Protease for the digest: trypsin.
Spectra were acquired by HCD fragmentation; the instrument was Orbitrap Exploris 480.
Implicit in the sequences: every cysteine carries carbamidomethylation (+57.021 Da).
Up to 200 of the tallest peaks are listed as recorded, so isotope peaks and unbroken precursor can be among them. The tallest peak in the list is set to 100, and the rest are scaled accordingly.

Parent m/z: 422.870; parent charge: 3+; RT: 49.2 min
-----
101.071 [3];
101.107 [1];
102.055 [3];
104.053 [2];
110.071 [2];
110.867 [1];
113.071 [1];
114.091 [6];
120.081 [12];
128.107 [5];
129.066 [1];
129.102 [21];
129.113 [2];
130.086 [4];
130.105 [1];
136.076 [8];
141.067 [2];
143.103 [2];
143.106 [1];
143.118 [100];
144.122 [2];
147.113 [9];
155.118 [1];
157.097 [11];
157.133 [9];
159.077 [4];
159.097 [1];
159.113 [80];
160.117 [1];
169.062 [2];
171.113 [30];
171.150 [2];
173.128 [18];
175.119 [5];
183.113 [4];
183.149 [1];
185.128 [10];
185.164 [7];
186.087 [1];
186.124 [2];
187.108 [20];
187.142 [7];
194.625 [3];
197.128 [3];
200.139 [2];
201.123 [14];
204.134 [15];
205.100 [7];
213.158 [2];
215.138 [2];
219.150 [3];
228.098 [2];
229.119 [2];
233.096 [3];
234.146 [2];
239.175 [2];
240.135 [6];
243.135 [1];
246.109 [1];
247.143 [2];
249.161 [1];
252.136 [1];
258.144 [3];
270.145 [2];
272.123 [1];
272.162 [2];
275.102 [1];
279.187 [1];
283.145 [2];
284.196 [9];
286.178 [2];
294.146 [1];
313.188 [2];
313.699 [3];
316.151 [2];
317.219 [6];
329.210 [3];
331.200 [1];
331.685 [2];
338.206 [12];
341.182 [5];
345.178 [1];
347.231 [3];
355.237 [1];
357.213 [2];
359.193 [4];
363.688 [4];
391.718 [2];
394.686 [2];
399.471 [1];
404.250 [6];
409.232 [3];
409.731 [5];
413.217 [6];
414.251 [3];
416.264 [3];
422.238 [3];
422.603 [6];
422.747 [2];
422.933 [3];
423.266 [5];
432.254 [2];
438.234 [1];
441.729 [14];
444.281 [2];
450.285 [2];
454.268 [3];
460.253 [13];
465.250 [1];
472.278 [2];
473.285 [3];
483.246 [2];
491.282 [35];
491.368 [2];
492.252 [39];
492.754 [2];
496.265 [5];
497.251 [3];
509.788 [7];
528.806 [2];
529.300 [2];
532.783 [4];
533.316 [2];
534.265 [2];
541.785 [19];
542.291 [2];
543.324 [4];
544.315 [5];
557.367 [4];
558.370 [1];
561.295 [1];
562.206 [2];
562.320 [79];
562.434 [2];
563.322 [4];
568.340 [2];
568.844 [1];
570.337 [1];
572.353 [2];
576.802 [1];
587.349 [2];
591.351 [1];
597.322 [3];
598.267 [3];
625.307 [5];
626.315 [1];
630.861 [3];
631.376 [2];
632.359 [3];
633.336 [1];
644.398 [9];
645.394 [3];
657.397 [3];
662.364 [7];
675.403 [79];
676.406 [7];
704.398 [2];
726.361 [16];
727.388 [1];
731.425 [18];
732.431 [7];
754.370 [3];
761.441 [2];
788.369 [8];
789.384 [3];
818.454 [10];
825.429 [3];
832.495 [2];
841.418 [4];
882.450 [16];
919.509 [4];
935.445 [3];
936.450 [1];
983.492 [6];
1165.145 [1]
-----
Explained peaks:
mz,ion
175.12,y1+
409.23,y3+
496.27,y4+
625.31,y5+
788.37,y6+
394.69,y6++
935.45,y7+
233.10,b2+
205.10,a2+
102.06,immonium E
104.05,immonium M
110.07,immonium H
120.08,immonium F
129.11,immonium R
136.08,immonium Y
626.32,y5+ 13C
936.45,y7+ 13C
Sequence: TMVFYESPHR
Probability correct: 90%
Modified residues: none
Bond coverage: 7 of 9
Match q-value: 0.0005
Measured neutral mass: 1265.588 Da
Apparently also in the isolation window: SVVTGVEM[Oxidation]FRK/3 at m/z 423.56, with y1+ 147.11, b2+ 187.11, b3+ 286.18, y3+ 450.29, y4+ 597.32, y5+ 726.36, y6+ 825.43, y7+ 882.45